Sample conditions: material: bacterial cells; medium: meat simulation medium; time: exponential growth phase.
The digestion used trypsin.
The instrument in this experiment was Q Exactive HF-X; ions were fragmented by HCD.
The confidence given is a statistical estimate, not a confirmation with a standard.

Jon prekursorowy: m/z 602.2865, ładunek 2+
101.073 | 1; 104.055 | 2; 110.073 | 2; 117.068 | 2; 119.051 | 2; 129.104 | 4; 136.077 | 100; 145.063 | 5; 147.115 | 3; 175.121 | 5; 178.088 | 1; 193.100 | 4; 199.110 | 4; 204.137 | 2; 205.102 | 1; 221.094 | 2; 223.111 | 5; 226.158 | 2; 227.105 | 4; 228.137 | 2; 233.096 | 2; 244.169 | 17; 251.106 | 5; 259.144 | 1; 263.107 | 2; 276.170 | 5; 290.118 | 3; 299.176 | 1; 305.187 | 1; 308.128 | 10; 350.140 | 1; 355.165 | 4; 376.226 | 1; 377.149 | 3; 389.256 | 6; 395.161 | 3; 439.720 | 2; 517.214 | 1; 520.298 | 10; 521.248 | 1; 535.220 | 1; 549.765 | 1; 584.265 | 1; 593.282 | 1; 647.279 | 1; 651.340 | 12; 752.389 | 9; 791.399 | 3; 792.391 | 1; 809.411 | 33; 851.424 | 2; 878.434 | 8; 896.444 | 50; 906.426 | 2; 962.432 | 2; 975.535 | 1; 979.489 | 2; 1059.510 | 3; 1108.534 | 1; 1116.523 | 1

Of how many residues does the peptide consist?
Residues: 11.

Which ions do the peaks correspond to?
y1 (175.121), y2 (276.170), y3 (389.256), y4 (520.298), y5 (651.340), y6 (752.389), y7 (809.411), y8 (896.444), y9 (1059.510), y10 (1116.523), b2 (145.063), b3 (308.128), b4 (395.161), y2-NH3 (259.144), y7-H2O (791.399), y7-NH3 (792.391), y8-H2O (878.434), y8-H2O++ (439.720), y9-H2O++ (521.248), y10-H2O++ (549.765), b3-H2O (290.118), b4-H2O (377.149), b6-H2O (535.220), a2 (117.068), precursor-H2O++ (593.282), internal GY-CO (193.100), internal TM-CO (205.102), internal GY (221.094), internal YS-CO (223.111), internal TM (233.096), internal YS (251.106), imm M (104.055), imm Y (136.077)

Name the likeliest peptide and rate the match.
* SGYSGTMMLTR	0.99

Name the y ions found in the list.
y1, y2, y3, y4, y5, y6, y7, y8, y9 and y10.

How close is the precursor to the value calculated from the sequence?
theoretical_mz=602.2785; error=+13.3 ppm.